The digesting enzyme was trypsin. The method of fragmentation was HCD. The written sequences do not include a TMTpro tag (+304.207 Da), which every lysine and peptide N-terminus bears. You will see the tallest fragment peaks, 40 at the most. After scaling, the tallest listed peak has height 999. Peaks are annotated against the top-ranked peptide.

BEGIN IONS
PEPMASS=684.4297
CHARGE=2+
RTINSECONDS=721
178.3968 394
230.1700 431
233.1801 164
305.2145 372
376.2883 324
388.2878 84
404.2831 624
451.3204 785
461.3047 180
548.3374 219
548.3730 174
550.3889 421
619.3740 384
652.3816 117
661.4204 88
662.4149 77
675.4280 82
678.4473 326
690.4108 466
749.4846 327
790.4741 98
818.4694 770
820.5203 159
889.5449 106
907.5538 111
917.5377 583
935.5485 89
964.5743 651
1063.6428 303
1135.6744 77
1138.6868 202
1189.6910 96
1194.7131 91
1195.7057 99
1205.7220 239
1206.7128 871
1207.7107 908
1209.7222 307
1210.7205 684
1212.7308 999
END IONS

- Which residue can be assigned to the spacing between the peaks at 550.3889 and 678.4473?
  They sit 128.0584 apart, and that matches glutamine (Q) (residue mass 128.0586).

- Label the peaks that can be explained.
  y1 +K at 451.3204, y2 +V at 550.3889, y3 +Q at 678.4473, y4 +A at 749.4846, y5 +A at 820.5203, y6 +S at 907.5538, y7 +G at 964.5743, b1 +V at 404.2831, b2 +G at 461.3047, b3 +S at 548.3374, b4 +A at 619.3740, b5 +A at 690.4108, b6 +Q at 818.4694, b7 +V at 917.5377, y3-NH3 at 661.4204, y6-H2O at 889.5449, a1 at 376.2883, a5 at 662.4149, a6 at 790.4741, parent-H2O++ at 675.4280, tag ion at 305.2145

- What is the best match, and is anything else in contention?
  VGSAAQVK (high, 99%)

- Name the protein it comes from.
  ATP synthase subunit alpha, mitochondrial (ATP1, P07251), residues 411 to 418.

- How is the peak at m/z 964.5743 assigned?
  m/z 964.5743 is y7: the last 7 residues (GSAAQVK), charge 1+.